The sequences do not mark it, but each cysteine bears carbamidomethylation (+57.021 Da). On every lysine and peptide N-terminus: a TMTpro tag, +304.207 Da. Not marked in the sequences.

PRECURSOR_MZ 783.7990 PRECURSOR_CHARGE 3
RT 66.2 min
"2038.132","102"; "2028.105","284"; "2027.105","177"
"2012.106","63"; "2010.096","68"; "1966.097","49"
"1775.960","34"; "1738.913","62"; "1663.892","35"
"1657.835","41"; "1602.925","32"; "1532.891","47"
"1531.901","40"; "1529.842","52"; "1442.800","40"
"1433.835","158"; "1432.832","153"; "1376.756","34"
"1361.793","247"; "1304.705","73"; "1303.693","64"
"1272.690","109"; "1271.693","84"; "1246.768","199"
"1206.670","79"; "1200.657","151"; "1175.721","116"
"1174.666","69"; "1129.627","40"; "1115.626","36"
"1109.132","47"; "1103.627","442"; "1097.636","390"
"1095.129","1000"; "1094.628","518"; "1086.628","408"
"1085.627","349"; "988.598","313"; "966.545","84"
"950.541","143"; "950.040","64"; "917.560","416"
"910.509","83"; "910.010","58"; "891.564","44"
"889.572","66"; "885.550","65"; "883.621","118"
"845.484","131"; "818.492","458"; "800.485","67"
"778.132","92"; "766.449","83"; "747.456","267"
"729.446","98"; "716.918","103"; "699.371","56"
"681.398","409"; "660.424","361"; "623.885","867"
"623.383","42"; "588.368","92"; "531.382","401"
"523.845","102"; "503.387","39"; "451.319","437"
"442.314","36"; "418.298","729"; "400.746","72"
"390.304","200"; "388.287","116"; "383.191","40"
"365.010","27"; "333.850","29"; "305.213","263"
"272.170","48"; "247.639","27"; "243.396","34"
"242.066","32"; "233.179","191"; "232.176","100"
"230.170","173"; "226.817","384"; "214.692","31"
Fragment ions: y1 451.32, y2 883.62, y2 2+ 442.31, y3 2+ 523.85, y4 1175.72, y4 2+ 588.37, y5 1246.77, y5 2+ 623.89, y6 1361.79, y6 2+ 681.40, y7 1432.83, y7 2+ 716.92, y8 1531.90, y8 2+ 766.45, y9 1602.93, y10 2+ 845.48, y11 2+ 910.01, y12 2+ 966.55, b1 418.30, b2 531.38, b3 660.42, b4 747.46, b5 818.49, b6 917.56, b7 988.60, b8 1103.63, b9 1174.67, b10 1303.69, b12 2+ 950.04, b4-H2O 729.45, b5-H2O 800.49, b8-H2O 1085.63, a1 390.30, a2 503.39, a6 889.57, precursor-NH3 3+ 778.13, tag ion 305.21, y11 2+ isotope 910.51, b12 2+ isotope 950.54, b8-H2O isotope 1086.63, b10 isotope 1304.71, y7 isotope 1433.84
Best hit: LIESAVAN(deam)AEYKK, 0.99
Chemical formula: C88[13C]21H180N18[15N]6O31
Calculated mass: 2348.3773 Da
Precursor error: -0.9 ppm
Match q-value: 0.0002
Protein: Large ribosomal subunit protein uL22 (rplV, Q6MJ19)
Protein positions: 50-62
Taxon: Bdellovibrio bacteriovorus
Order taken from the database: none

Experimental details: The protease here was trypsin. Instrument of acquisition: Orbitrap Fusion Lumos.